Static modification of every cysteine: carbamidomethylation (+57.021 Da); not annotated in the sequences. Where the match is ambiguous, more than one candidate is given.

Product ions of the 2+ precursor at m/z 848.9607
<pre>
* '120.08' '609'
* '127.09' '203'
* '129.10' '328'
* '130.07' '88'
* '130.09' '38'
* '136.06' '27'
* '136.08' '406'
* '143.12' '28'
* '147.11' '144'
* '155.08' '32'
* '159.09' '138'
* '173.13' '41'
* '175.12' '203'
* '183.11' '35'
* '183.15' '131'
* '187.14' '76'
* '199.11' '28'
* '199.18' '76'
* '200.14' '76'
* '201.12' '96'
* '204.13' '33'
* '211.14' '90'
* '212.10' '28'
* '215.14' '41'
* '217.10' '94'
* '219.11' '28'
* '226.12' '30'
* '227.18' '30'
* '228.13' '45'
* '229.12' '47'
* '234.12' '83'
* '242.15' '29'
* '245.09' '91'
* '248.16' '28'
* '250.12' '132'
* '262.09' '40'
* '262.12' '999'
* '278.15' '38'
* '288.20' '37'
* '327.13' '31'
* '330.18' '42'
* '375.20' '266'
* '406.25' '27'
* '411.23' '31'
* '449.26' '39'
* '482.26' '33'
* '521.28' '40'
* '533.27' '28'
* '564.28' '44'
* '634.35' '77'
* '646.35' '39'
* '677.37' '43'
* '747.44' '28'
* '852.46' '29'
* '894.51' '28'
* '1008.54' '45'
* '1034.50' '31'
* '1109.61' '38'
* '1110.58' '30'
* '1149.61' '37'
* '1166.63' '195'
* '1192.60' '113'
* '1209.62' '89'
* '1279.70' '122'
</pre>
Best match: no reliable match
Neutral mass: 1695.907 Da

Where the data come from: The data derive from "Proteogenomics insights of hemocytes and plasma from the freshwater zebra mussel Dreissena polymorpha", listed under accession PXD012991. Species: Dreissena polymorpha. The sample was digested using trypsin. Acquisition instrument: Q Exactive.